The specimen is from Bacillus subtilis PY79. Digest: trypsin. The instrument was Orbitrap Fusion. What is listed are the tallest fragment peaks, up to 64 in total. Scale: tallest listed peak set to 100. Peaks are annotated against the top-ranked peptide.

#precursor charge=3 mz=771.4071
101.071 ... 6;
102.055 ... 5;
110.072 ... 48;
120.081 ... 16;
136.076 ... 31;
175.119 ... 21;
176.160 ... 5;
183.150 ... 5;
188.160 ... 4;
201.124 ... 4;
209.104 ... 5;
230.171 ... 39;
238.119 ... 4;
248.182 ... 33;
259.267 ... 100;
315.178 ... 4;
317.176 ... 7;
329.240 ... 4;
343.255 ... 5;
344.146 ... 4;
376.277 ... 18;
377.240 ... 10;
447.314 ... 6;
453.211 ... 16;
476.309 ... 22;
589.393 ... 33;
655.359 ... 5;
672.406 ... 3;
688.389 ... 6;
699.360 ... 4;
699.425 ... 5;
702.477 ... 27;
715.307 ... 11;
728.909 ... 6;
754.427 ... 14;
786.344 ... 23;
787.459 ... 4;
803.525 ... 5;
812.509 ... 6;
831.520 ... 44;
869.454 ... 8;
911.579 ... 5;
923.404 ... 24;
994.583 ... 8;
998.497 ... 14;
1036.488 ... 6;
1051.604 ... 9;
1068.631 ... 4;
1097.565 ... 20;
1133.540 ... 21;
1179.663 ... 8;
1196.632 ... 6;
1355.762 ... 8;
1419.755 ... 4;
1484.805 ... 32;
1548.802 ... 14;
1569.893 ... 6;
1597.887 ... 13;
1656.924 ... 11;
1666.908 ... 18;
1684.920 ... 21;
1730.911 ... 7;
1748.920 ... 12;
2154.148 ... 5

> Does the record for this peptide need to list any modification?
Yes. Reportable: a TMT 6/10/11-plex tag on the N-terminus.

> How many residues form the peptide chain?
Length: 17 residues.

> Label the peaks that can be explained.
[(101.071, "imm(Q)"), (102.055, "imm(E)"), (110.072, "imm(H)"), (120.081, "imm(F)"), (136.076, "imm(Y)"), (175.119, "y1"), (209.104, "int(HA)"), (230.171, "cleaved tag"), (377.240, "b1"), (453.211, "y3"), (476.309, "b2"), (589.393, "b3"), (702.477, "b4"), (715.307, "y5"), (786.344, "y6"), (803.525, "a5"), (831.520, "b5"), (923.404, "y7"), (994.583, "b6"), (1036.488, "y8"), (1051.604, "b7"), (1133.540, "y9"), (1179.663, "b8"), (1597.887, "b12")]

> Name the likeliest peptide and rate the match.
(+229.16)-FVLLEYGQPLHAFDYDR
Chance of being right: 99%